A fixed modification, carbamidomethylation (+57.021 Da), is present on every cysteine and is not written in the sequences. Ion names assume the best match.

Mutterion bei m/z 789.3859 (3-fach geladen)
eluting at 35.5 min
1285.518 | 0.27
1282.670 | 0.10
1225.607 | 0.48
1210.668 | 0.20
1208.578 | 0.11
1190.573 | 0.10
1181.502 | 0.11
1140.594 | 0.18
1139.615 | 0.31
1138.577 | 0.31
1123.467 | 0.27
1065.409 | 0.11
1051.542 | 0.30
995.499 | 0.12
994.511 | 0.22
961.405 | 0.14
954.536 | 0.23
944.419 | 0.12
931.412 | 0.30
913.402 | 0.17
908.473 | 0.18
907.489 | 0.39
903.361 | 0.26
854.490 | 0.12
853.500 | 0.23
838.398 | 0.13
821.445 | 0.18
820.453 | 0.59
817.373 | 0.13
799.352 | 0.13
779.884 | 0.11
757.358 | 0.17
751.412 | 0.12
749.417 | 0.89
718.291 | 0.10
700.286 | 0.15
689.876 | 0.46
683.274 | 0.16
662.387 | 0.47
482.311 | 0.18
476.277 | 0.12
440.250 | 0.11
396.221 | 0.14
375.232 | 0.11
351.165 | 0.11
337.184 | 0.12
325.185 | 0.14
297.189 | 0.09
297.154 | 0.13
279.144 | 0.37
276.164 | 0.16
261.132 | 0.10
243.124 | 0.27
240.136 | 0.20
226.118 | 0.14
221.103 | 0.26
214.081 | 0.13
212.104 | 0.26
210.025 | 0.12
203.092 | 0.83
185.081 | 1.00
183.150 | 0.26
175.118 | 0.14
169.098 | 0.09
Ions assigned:
* 175.118 = y1 +R
* 276.164 = y2 +T
* 375.232 = y3 +V
* 476.277 = y4 +T
* 662.387 = y6 +SV
* 749.417 = y7 +S
* 820.453 = y8 +A
* 907.489 = y9 +S
* 994.511 = y10 +S
* 1051.542 = y11 +G
* 1138.577 = y12 +S
* 1225.607 = y13 +S
* 718.291 = b9
* 817.373 = b10 +V
* 931.412 = b12 +GG
* 1208.578 = y13-17
* 212.104 = b3-18
* 700.286 = b9-18
* 799.352 = b10-18
* 913.402 = b12-18
* 325.185 = int. GGPI
Peptide candidates:
* ASASGSGAQ[Deamidated]VGGPISSGSSASSVTVTR (prob. 0.95)
Molecular formula: C94H160N30O41
Backbone bonds with an ion: 15 of 26
Protein: Prelamin-A/C (LMNA, P02545)
Location: 598-624
Taxon: Homo sapiens
Measured neutral mass: 2365.136 Da

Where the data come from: organism=Homo sapiens. Proteins were subjected to digestion with trypsin. Which instrument and fragmentation? Q Exactive HF and HCD.